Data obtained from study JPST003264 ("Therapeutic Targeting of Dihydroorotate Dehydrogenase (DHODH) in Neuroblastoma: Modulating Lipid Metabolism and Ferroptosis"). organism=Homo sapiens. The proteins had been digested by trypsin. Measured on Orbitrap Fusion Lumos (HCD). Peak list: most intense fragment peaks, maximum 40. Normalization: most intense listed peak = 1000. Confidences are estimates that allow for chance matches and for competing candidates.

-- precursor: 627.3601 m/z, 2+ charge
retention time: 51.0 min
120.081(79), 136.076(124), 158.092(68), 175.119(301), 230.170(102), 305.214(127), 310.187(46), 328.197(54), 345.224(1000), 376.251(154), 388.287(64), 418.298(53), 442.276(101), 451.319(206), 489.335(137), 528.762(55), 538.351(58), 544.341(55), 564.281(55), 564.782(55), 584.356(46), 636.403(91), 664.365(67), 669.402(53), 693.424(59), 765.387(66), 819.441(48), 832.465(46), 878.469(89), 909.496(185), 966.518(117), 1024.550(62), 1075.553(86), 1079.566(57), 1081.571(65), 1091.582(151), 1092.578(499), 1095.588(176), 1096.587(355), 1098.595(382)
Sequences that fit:
  (+304.21)-ALFGTDGIR [0.99]
Modified residues: a TMTpro tag on the N-terminus
Intensity explained: 45%
Backbone bonds with an ion: 7 of 8
Protein: Nucleoside diphosphate kinase homolog 7 (NME7, Q9Y5B8)
Residues: 194-202
Observed mass: 1252.706 Da
What each peak is:
120.081(79) [immonium F], 136.076(124) [?], 158.092(68) [y1-NH3], 175.119(301) [y1], 230.170(102) [?], 305.214(127) [intact tag], 310.187(46) [?], 328.197(54) [y3-NH3], 345.224(1000) [y3], 376.251(154) [b1], 388.287(64) [?], 418.298(53) [?], 442.276(101) [?], 451.319(206) [?], 489.335(137) [b2], 528.762(55) [?], 538.351(58) [?], 544.341(55) [?], 564.281(55) [?], 564.782(55) [?], 584.356(46) [?], 636.403(91) [b3], 664.365(67) [?], 669.402(53) [?], 693.424(59) [b4], 765.387(66) [y7], 819.441(48) [?], 832.465(46) [?], 878.469(89) [y8], 909.496(185) [b6], 966.518(117) [b7], 1024.550(62) [?], 1075.553(86) [?], 1079.566(57) [?], 1081.571(65) [?], 1091.582(151) [?], 1092.578(499) [?], 1095.588(176) [?], 1096.587(355) [?], 1098.595(382) [?]